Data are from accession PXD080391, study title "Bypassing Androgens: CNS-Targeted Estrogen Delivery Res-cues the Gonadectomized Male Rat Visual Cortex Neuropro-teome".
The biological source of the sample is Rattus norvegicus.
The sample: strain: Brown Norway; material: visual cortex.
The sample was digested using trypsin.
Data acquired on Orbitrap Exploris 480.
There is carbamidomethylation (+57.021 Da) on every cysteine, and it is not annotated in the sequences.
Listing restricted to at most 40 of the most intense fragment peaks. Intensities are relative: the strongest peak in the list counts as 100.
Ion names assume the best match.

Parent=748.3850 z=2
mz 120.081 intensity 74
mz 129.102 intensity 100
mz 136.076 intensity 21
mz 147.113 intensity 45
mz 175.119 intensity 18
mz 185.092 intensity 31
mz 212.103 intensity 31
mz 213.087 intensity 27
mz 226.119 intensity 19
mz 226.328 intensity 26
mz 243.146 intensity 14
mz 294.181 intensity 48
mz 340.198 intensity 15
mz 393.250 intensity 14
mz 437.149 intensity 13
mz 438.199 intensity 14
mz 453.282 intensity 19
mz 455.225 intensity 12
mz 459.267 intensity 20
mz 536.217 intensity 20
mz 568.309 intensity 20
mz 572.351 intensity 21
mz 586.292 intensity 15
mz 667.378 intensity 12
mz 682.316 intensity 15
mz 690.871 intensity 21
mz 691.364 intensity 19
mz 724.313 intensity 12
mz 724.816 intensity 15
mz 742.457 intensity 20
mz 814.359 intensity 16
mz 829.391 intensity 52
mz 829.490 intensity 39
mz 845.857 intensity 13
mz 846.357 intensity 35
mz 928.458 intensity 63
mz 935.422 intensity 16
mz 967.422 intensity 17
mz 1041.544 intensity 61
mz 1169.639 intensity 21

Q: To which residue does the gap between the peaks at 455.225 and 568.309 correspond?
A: Gap of 113.084 observed, consistent with residue mass 113.084 for leucine or isoleucine (L/I).

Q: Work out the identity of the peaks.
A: 147.113 y1 +K, 294.181 y2 +F, 393.250 y3 +V, 682.316 y5 +CE, 829.391 y6 +F, 928.458 y7 +V, 1041.544 y8 +L, 1169.639 y9 +K, 690.871 y11^2 +PN, 213.087 b2 +DP, 455.225 b4 +NK, 568.309 b5 +L, 667.378 b6 +V, 129.102 y1-H2O, 438.199 b4-NH3, 185.092 a2, 212.103 internal PN, 243.146 internal NK, 340.198 internal PNK, 437.149 internal FCE, 453.282 internal PNKL, 536.217 internal VFCE, 120.081 imm(F)

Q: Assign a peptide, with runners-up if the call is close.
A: DPNKLVFCEVFK, confident, 99%
Probable second peptide in the scan: RVTNDARENEM[+15.9949]DENLEQVSGIIGNLR [z=4] - 175.119 y1, 459.267 y4, 572.351 y5, 586.292 b5, 742.457 y7, 829.490 y8